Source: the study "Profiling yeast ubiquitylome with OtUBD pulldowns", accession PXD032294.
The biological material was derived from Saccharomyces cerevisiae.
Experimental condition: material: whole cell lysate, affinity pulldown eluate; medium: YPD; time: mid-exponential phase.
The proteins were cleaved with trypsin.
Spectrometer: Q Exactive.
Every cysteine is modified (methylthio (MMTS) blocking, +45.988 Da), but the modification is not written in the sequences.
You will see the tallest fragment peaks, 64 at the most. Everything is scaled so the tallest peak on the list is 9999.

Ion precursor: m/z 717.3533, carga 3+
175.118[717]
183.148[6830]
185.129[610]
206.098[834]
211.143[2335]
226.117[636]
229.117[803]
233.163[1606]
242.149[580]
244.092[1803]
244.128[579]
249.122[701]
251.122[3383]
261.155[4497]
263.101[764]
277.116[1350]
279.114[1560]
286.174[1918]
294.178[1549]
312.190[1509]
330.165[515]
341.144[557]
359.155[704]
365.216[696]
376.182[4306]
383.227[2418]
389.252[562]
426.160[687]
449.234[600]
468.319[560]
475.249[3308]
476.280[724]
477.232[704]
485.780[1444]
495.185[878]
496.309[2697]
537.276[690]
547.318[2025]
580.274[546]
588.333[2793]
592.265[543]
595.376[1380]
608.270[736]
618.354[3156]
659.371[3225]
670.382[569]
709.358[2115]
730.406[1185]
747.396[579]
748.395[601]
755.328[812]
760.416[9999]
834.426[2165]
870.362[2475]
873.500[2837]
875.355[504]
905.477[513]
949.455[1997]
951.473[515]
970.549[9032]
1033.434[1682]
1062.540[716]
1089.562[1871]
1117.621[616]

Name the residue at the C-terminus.
K, that is, lysine.

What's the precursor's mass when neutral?
Using (m/z − 1.00728) × 3, the mass is 2149.038 Da.

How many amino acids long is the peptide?
18 amino acid residues.

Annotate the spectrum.
183.148: internal PI-28 | 185.129: internal AL | 211.143: internal PI | 229.117: internal DL | 244.128: y2-17 | 249.122: internal FT | 251.122: a2 | 261.155: y2 | 263.101: internal FD | 279.114: b2 | 286.174: internal ITA | 294.178: internal PIT-18 | 312.190: internal PIT | 330.165: internal TDL | 359.155: y3-17 | 376.182: y3 | 383.227: internal PITA | 475.249: y4 | 477.232: internal FTDL | 485.780: y9^2 | 495.185: b4 | 496.309: internal PITAL | 580.274: a5 | 588.333: y5 | 595.376: internal PITALV | 608.270: b5 | 659.371: y6 | 760.416: y7 | 870.362: b7 | 873.500: y8 | 970.549: y9 | 1033.434: b8 | 1117.621: y10

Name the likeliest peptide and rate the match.
* MFTDLFDYFPITALVDNK	confident, 99%

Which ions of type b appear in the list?
b2, b4, b5, b7 and b8.

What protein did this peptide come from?
Serine/threonine-protein phosphatase PP2A-1 catalytic subunit (PPH21, P23594), residues 205 to 222.

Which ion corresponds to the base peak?
Ion: y7. m/z: 760.416. Corresponds to the last 7 residues (TALVDNK), charge 1+.

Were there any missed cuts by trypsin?
No site was missed.